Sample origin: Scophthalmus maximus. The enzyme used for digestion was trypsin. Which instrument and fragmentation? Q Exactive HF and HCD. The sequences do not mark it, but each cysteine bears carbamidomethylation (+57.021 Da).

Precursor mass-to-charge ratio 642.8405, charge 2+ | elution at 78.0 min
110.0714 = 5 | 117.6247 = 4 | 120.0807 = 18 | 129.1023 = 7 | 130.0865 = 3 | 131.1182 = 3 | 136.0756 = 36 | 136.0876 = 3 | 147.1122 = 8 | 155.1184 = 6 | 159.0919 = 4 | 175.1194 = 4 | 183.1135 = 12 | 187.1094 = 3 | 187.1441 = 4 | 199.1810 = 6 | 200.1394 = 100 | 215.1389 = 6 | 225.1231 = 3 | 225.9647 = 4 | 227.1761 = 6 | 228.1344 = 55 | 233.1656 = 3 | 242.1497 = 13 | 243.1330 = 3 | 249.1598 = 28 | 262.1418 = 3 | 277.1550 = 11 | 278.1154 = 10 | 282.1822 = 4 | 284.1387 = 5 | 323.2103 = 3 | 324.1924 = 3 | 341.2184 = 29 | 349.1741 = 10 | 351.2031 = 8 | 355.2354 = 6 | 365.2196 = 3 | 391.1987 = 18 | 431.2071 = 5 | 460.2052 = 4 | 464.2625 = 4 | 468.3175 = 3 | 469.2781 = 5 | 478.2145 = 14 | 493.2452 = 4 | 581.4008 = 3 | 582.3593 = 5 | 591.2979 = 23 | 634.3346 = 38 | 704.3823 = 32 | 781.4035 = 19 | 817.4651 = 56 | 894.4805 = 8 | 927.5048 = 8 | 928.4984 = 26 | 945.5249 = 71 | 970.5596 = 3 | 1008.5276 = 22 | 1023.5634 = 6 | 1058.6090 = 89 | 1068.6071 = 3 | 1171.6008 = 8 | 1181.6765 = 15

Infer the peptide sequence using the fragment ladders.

Since the precursor at m/z 642.8405 has charge 2+, its neutral mass is 1283.666 Da.

With water plus a proton (19.018) as the starting point, the y ladder from the C-terminus reads:
y1 147.1122: +128.0944 = K
y3 351.2031: +204.0909 = a gap (could be F + G, in either order)
y5 634.3346: +283.1315 = a gap (could be P + W, in either order)
y6 781.4035: +147.0689 = F
y7 894.4805: +113.0770 = L/I
y8 1008.5276: +114.0471 = N
y9 1171.6008: +163.0732 = Y
How far from the last y ion to MH+? 113.07 = L/I

The b series is read from the N-terminus and starts from a proton (1.007):
b2 277.1550: +276.1477 = a gap (could be L/I + Y, in either order)
b3 391.1987: +114.0437 = N

What the steps support is LYNLF<283.1315><204.0909>K; they leave the rest open. I and L are not distinguished.

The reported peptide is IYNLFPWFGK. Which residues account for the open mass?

The gap of 283.1315 is PW, calculated 283.132.
The gap of 204.0909 is FG, calculated 204.090.
Calculated mass 1283.670 Da; observed 1283.666 Da.

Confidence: secure
Fragment annotation: imm(F) = 120.0807; y1-H2O = 129.1023; y1-NH3 = 130.0865; imm(Y) = 136.0756; y1 = 147.1122; imm(W) = 159.0919; y2-NH3 = 187.1094; a2 = 249.1598; b2 = 277.1550; y3 = 351.2031; b3 = 391.1987; internal-FPW = 431.2071; y5 = 634.3346; y6 = 781.4035; y7 = 894.4805; y8 = 1008.5276; y9 = 1171.6008